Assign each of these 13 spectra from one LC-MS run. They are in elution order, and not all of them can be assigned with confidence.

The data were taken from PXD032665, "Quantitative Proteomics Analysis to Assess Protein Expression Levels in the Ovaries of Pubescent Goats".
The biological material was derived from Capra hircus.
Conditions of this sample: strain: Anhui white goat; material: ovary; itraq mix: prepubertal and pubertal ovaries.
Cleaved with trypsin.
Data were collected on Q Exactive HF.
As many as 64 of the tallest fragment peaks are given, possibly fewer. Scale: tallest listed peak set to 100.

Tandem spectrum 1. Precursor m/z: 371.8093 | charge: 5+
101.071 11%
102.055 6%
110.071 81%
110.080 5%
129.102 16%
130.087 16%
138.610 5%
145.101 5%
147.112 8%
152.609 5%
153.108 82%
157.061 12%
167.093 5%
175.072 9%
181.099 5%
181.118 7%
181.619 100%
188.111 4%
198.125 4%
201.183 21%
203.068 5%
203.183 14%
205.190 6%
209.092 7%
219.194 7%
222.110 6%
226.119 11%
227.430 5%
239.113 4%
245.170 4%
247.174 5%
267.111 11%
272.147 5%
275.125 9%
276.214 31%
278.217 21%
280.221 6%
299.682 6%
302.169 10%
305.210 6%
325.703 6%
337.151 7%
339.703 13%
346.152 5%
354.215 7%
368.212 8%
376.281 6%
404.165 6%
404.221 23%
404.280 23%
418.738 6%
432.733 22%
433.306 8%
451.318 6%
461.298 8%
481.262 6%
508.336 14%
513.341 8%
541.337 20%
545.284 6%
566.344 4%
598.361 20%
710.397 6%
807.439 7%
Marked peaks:
mz,ion
101.071,immonium Q
102.055,immonium E
110.071,immonium H
299.682,b2(2+)
305.210,intact tag
368.212,b3(2+)
376.281,a1
404.280,b1
432.733,b4(2+)
433.306,y1-H2O
451.318,y1
481.262,b5(2+)
545.284,b6(2+)
566.344,y2
598.361,b2
Ranked matches:
1) [iTRAQ8plex]-VH[Carbamidomethyl]HEPQLSDK[iTRAQ8plex] (prob. 30%)
2) [iTRAQ8plex]-VHHEPQLSD[Carbamidomethyl]K[iTRAQ8plex] (prob. 15%)
3) [iTRAQ8plex]-VHHE[Carbamidomethyl]PQLSDK[iTRAQ8plex] (prob. 15%)
4) [iTRAQ8plex]-VHH[Carbamidomethyl]EPQLSDK[iTRAQ8plex] (prob. 10%)
Positional isomers that this scan does not fully resolve.

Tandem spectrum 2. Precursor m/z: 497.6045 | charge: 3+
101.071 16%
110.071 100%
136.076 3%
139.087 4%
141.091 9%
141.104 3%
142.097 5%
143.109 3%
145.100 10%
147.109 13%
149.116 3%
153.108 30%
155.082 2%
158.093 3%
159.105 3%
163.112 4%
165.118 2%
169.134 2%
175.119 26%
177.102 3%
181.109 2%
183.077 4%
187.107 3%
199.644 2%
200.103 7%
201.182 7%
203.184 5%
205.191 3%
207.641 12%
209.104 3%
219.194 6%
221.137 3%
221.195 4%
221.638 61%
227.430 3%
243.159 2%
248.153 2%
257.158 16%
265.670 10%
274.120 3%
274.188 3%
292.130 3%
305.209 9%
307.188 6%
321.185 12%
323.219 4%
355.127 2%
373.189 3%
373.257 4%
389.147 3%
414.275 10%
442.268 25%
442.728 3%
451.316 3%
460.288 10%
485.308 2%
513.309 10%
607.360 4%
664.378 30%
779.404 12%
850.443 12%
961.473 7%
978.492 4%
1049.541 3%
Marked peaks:
mz,ion
101.071,immonium Q
110.071,immonium H
158.093,y1-NH3
175.119,y1
187.107,SV internal
200.103,AQ internal
221.638,b1(2+)
248.153,b2-H2O(2+)
257.158,b2(2+)
274.120,GFS-H2O internal
274.188,y2
292.130,GFS internal
321.185,b3(2+)
373.257,y3
414.275,a1
442.268,b1
442.728,b6(2+)
460.288,y4
485.308,a2
513.309,b2
607.360,y5
664.378,y6
779.404,y7
850.443,y8
961.473,y9-NH3
978.492,y9
1049.541,y10
Ranked matches:
1) [iTRAQ8plex]-HAQAN[Deamidated]GFSVVR (prob. 99%)
Mods: an iTRAQ 8-plex tag on the N-terminus and deamidation on N5
Formula: C58[13C]7H103N20[15N]O19

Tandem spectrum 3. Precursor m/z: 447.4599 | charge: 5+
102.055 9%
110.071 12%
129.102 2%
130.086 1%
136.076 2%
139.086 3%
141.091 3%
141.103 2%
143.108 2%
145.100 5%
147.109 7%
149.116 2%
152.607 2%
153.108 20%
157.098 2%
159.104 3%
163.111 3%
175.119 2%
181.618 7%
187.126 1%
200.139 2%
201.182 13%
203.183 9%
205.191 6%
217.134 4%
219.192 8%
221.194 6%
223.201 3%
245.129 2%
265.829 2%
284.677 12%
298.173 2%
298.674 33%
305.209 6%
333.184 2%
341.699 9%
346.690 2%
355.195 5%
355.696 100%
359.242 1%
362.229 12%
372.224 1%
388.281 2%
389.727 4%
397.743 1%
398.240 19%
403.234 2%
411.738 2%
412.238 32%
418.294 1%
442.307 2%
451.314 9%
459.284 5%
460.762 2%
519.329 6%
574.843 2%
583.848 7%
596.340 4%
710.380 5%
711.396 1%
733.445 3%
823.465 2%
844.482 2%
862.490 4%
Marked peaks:
mz,ion
102.055,immonium E
110.071,immonium H
298.674,b3(2+)
305.209,intact tag
346.690,b4-H2O(2+)
355.696,b4(2+)
362.229,b1
403.234,b5-H2O(2+)
412.238,b5(2+)
442.307,y2(2+)
451.314,y1
459.284,b2
460.762,b6(2+)
519.329,y4(2+)
574.843,y5-H2O(2+)
583.848,y5(2+)
596.340,b3
710.380,b4
823.465,b5
Ranked matches:
1) [iTRAQ8plex]-GPHNIPFEGD[Dehydrated]K[iTRAQ8plex]K[iTRAQ8plex] (prob. 85%)
Mods: an iTRAQ 8-plex tag on the N-terminus, dehydration on D10, an iTRAQ 8-plex tag on K11 and an iTRAQ 8-plex tag on K12
Formula: C81[13C]21H161N26[15N]3O26

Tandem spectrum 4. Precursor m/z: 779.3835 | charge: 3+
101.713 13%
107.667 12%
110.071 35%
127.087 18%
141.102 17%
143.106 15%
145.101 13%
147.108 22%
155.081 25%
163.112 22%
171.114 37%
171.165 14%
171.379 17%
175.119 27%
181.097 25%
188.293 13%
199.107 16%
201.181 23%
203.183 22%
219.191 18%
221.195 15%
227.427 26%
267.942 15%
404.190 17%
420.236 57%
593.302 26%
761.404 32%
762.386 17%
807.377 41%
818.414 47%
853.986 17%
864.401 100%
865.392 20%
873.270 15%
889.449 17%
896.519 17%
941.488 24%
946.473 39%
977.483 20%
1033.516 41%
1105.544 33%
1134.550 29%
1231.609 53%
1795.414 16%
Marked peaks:
mz,ion
127.087,GP-CO internal
155.081,GP internal
171.114,GI internal
175.119,y1
181.097,PT-H2O internal
199.107,PT internal
420.236,b1
593.302,y5
761.404,y7
807.377,b5
818.414,y8
864.401,b6
889.449,y9
946.473,y10
977.483,b7
1033.516,y11
1105.544,b9
1134.550,y12
1231.609,y13
Ranked matches:
1) [iTRAQ8plex]-DASNN[Deamidated]GIGAPTSGAGPAGPYTR (prob. 90%)
2) [iTRAQ8plex]-DASN[Deamidated]NGIGAPTSGAGPAGPYTR (prob. 5%)
Positional isomers that this scan does not fully resolve.
Mods: an iTRAQ 8-plex tag on the N-terminus and deamidation on N5
Formula: C91[13C]7H154N29[15N]O36

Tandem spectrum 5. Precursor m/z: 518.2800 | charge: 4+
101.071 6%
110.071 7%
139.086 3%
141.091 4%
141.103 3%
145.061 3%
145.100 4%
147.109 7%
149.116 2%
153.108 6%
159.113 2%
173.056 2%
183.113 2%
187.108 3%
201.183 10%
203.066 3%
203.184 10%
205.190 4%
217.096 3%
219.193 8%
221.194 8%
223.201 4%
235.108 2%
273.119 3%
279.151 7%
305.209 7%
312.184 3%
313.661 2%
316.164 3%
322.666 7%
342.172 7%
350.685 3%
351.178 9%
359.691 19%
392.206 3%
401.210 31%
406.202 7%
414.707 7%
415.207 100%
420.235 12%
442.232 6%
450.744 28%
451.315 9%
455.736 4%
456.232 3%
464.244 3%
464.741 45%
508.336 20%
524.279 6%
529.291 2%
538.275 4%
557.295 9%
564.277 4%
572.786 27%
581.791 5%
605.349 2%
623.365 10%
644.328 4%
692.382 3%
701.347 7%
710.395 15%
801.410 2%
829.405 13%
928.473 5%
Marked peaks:
mz,ion
101.071,immonium Q
110.071,immonium H
145.061,SG internal
159.113,SV-CO internal
173.056,N[Deamidated]G internal
187.108,SV internal
203.066,SN[Deamidated] internal
217.096,FS-H2O internal
235.108,FS internal
273.119,SGQ internal
279.151,b2(2+)
305.209,intact tag
312.184,y3(2+)
313.661,b3-H2O(2+)
322.666,b3(2+)
342.172,b4-H2O(2+)
351.178,b4(2+)
406.202,b5-H2O(2+)
415.207,b5(2+)
420.235,b1
451.315,y1
455.736,b6-H2O(2+)
456.232,b6-NH3(2+)
464.741,b6(2+)
508.336,y2
538.275,b7(2+)
557.295,b2
572.786,b8-H2O(2+)
581.791,b8(2+)
605.349,y3-H2O
623.365,y3
644.328,b3
692.382,y4-H2O
701.347,b4
710.395,y4
801.410,a5
829.405,b5
928.473,b6
Ranked matches:
1) [iTRAQ8plex]-DHSGQVFSVVSN[Deamidated]GK[iTRAQ8plex] (prob. 90%)
Mods: an iTRAQ 8-plex tag on the N-terminus, deamidation on N12 and an iTRAQ 8-plex tag on K14
Formula: C76[13C]14H144N24[15N]2O29
Species: Capra hircus

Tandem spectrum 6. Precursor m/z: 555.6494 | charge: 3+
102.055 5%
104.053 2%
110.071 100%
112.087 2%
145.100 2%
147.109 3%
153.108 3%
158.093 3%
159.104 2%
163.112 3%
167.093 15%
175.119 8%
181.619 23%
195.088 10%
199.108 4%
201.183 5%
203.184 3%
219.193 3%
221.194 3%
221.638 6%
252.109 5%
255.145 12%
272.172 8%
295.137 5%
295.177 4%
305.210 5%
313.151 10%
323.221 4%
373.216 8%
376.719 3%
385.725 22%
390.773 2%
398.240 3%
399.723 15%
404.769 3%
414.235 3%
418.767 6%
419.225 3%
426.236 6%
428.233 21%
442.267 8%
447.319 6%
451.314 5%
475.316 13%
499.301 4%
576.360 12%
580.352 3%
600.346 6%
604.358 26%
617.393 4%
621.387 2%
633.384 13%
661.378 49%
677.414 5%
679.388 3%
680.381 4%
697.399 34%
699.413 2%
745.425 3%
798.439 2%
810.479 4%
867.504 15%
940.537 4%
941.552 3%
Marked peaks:
mz,ion
110.071,immonium H
112.087,immonium R-NH3
158.093,y1-NH3
167.093,GH-CO internal
175.119,y1
195.088,GH internal
199.108,PT internal
252.109,GHG internal
255.145,y2-NH3
272.172,y2
295.137,PTN-H2O internal
305.210,intact tag
313.151,PTN internal
399.723,b4(2+)
419.225,b5-H2O(2+)
426.236,LPTN internal
428.233,b5(2+)
499.301,y4
576.360,a2
600.346,y5
604.358,b2
633.384,a3
661.378,b3
679.388,y6-H2O
680.381,y6-NH3
697.399,y6
798.439,b4
810.479,y7
867.504,y8
Ranked matches:
1) [iTRAQ8plex]-LE[Carbamidomethyl]GHGLPTNLPR (prob. 45%)

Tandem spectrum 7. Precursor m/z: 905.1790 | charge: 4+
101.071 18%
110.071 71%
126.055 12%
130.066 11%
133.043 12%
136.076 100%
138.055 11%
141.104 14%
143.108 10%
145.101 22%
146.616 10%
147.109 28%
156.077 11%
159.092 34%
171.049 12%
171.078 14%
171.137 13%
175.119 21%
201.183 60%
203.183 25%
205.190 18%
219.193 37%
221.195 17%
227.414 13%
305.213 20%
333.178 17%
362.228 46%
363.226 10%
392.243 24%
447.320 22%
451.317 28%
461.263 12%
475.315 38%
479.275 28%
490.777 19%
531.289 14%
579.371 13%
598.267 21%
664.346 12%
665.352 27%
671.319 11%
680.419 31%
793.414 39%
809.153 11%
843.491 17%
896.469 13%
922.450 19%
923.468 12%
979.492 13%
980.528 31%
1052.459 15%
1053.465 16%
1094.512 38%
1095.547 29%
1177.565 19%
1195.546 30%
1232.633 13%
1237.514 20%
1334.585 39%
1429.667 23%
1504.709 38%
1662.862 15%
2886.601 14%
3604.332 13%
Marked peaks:
mz,ion
101.071,immonium Q
110.071,immonium H
133.043,immonium C(cam)
136.076,immonium Y
159.092,immonium W
305.213,intact tag
392.243,b1
451.317,y1
461.263,b2-H2O
479.275,b2
490.777,y5(2+)
579.371,y2
664.346,y8-H2O(2+)
665.352,b3
680.419,y3
793.414,b4
843.491,y4
922.450,b5
979.492,b6
980.528,y5
1094.512,b7
1177.565,b8-H2O
1195.546,b8
1232.633,y7
1429.667,b10
Ranked matches:
1) [iTRAQ8plex]-SSWQEGDTYAC[Carbamidomethyl]VVM[Oxidation]HEALHN[Deamidated]HYTQK[iTRAQ8plex] picked at isotope +1 (prob. 90%)
Mods: an iTRAQ 8-plex tag on the N-terminus, carbamidomethylation on C11, oxidation on M14, deamidation on N20 and an iTRAQ 8-plex tag on K25
Formula: C143[13C]14H234N42[15N]2O50S2

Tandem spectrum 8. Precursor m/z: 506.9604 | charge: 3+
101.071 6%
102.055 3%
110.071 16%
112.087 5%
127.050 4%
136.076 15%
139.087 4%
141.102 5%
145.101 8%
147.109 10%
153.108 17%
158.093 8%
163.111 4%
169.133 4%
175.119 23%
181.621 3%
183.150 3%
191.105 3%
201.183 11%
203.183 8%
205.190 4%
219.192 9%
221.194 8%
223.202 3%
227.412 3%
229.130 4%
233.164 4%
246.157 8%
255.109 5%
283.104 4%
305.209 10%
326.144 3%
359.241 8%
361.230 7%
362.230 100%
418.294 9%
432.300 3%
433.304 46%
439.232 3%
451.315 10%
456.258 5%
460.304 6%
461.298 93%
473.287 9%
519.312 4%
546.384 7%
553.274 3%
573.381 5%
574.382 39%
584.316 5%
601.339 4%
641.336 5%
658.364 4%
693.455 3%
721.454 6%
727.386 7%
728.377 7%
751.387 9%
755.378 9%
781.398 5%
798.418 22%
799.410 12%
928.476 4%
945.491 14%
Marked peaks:
mz,ion
101.071,immonium Q
112.087,immonium R-NH3
127.050,S[Dehydrated]G internal
158.093,y1-NH3
175.119,y1
229.130,y2-NH3
246.157,y2
255.109,S[Dehydrated]GQ internal
326.144,AS[Dehydrated]GQ internal
359.241,y3
362.230,b1
433.304,a2
456.258,y4-NH3
461.298,b2
473.287,y4
546.384,a3
574.382,b3
584.316,y5-NH3
601.339,y5
641.336,y6-NH3
658.364,y6
693.455,a4
721.454,b4
727.386,y7
781.398,y8-NH3
798.418,y8
928.476,y9-NH3
945.491,y9
Ranked matches:
1) [iTRAQ8plex]-GVLFAS[Dehydrated]GQNLAR (prob. 90%)
Mods: an iTRAQ 8-plex tag on the N-terminus and dehydration on S6
Formula: C61[13C]7H111N20[15N]O18
Species: Capra hircus

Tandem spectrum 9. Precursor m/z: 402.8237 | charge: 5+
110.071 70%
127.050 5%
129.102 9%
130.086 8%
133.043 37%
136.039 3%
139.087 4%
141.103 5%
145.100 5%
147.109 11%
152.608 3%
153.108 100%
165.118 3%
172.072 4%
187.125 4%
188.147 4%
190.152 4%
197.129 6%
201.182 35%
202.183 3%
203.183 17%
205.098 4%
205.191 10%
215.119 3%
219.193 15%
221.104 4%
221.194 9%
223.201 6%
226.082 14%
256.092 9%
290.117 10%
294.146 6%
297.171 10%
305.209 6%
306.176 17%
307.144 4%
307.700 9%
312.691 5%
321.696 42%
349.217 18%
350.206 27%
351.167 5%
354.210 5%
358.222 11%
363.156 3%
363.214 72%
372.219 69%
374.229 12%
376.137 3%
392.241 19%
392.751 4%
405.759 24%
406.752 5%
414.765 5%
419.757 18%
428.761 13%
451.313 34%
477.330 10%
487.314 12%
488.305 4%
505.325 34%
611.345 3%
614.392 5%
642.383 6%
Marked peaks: -
Ranked matches: none found

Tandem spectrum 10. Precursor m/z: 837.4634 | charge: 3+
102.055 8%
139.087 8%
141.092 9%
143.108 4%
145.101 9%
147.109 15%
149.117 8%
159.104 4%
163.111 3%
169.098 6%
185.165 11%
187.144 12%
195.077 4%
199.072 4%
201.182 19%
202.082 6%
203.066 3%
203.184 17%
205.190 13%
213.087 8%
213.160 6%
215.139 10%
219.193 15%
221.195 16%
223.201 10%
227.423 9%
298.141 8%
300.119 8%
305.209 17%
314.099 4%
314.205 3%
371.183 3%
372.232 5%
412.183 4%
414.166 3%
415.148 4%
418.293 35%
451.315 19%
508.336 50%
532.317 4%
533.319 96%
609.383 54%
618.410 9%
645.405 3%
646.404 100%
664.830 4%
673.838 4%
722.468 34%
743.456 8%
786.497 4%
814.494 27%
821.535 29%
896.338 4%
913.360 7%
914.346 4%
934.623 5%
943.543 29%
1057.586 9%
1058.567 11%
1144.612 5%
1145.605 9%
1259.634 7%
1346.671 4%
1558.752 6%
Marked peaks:
mz,ion
102.055,immonium E
169.098,PA internal
185.165,IV-CO internal
187.144,TI-CO internal
202.082,NS internal
203.066,SN[Deamidated] internal
213.160,IV internal
215.139,TI internal
305.209,intact tag
314.205,TIV internal
412.183,PAEN internal
418.293,b1
451.315,y1
508.336,y2
533.319,b2
609.383,y3
618.410,a3
646.404,b3
722.468,y4
743.456,b4
786.497,a5
814.494,b5
821.535,y5
934.623,y6
943.543,b6
1057.586,b7
1144.612,b8
1259.634,b9
1346.671,b10
1558.752,b12-H2O
Ranked matches:
1) [iTRAQ8plex]-IDLPAENSN[Deamidated]SETIVITGK[iTRAQ8plex] (prob. 65%)
2) [iTRAQ8plex]-IDLPAEN[Deamidated]SNSETIVITGK[iTRAQ8plex] (prob. 30%)
Positional isomers that this scan does not fully resolve.

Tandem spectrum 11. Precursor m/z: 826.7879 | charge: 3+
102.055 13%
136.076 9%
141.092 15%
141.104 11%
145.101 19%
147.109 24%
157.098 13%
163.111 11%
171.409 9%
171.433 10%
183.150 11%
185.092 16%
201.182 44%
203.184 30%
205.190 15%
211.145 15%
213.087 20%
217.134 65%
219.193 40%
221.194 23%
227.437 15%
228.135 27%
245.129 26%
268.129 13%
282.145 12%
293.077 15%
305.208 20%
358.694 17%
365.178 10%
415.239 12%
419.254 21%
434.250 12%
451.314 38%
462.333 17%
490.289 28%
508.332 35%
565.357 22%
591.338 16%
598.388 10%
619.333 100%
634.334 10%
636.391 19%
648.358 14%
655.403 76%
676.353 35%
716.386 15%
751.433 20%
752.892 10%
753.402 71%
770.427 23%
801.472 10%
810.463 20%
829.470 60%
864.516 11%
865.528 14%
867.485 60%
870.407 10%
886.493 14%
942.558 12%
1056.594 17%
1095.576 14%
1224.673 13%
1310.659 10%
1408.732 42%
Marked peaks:
mz,ion
102.055,immonium E
419.254,b1
434.250,y4(2+)
451.314,y1
490.289,b2
591.338,a3
598.388,y2
619.333,b3
716.386,b4
753.402,y3-NH3
770.427,y3
801.472,a5
829.470,b5
867.485,y4
942.558,b6
1056.594,b7
1095.576,y6
Ranked matches:
1) [iTRAQ8plex]-NAEPLINLDVNNPD[Carbamidomethyl]FK[iTRAQ8plex] (prob. 50%)

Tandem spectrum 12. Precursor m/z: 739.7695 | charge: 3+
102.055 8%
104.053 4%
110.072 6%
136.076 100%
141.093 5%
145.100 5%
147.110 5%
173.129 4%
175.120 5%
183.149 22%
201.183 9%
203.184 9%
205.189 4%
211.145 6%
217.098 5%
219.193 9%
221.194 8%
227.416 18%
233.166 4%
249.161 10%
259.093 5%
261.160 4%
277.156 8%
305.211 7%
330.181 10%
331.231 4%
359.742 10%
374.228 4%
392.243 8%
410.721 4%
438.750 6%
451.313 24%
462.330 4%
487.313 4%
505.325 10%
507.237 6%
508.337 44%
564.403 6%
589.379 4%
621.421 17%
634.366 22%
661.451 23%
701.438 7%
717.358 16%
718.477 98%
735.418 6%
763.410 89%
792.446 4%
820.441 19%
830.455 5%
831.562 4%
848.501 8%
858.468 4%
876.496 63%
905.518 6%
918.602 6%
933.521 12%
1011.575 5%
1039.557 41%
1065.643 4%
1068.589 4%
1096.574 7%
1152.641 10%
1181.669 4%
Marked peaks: -
Ranked matches: not identified

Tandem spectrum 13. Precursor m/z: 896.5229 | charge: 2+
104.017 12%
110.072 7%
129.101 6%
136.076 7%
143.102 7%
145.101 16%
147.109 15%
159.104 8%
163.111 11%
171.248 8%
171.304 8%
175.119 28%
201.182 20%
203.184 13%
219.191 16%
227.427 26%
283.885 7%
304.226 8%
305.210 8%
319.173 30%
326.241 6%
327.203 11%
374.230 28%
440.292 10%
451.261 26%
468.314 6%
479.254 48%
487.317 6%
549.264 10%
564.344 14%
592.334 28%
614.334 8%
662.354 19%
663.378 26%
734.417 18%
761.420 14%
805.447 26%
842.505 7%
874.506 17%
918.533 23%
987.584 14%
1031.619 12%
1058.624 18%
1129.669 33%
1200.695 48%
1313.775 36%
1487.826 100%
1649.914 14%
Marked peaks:
mz,ion
175.119,y1
305.210,intact tag
319.173,y3
326.241,LIV internal
327.203,LAAA internal
451.261,a1
479.254,b1
549.264,y5
564.344,a2
592.334,b2
662.354,y6
663.378,b3
734.417,b4
761.420,y7
805.447,b5
874.506,y8
918.533,b6
987.584,y9
1031.619,b7
1058.624,y10
1129.669,y11
1200.695,y12
1313.775,y13
Ranked matches:
1) [iTRAQ8plex]-C[Propionamide]LAAALIVLTESGR (prob. 90%)
Mods: an iTRAQ 8-plex tag on the N-terminus and propionamide on C1
Formula: C71[13C]7H138N21[15N]O23S
Species: Capra hircus